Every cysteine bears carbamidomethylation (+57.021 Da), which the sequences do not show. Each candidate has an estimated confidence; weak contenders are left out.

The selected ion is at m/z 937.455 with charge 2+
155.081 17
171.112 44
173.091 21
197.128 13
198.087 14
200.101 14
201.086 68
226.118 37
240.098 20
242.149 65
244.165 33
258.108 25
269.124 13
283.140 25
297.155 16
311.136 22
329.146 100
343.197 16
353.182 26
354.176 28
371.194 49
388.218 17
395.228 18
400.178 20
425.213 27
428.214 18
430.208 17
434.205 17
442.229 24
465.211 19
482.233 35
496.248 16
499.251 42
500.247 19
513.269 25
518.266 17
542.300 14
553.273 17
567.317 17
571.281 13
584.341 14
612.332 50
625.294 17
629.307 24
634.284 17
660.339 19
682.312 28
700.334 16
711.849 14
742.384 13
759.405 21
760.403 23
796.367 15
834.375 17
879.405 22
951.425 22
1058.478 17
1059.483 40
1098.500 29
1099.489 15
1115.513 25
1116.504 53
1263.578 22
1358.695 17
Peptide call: AVAEQLFGPQAQAENT(-18.01)AF
Reliability: 75%
Alternative assignments: AVAEQLFGPQAQAE(-18.01)NTAF, probability 5%
Too few site-determining ions to place the modification firmly.
Peak assignments (top candidate): 329.146 [int AEQ], 242.149 [b3], 612.332 [b6], 371.194 [b4], 171.112 [b2], 499.251 [b5], 482.233 [b5-NH3], 1098.500 [y11-NH3], 354.176 [int GPQA], 425.213 [int PQAQ], 353.182 [b4-H2O], 283.140 [int GPQ], 1115.513 [y11], 442.229 [int AEQL], 311.136 [int AEQ-H2O], 759.405 [b7], 428.214 [int VAEQ], 1058.478 [y10], 430.208 [int FGPQ], 634.284 [y6], 434.205 [y4], 625.294 [int PQAQAE], 343.197 [a4], 496.248 [int PQAQA], 297.155 [int PQA], 584.341 [a6], 269.124 [int NT(-18.01)A], 742.384 [b7-NH3]

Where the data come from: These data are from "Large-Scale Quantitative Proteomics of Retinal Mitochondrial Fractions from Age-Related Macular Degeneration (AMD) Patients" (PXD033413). The sample was sourced from Homo sapiens. Recorded for this sample: material: retinal pigment epithelium, organelle-enriched fraction; clinical group: early AMD (Minnesota Grading System stage 2). Proteins were proteolysed with trypsin. The instrument was Orbitrap Fusion Lumos.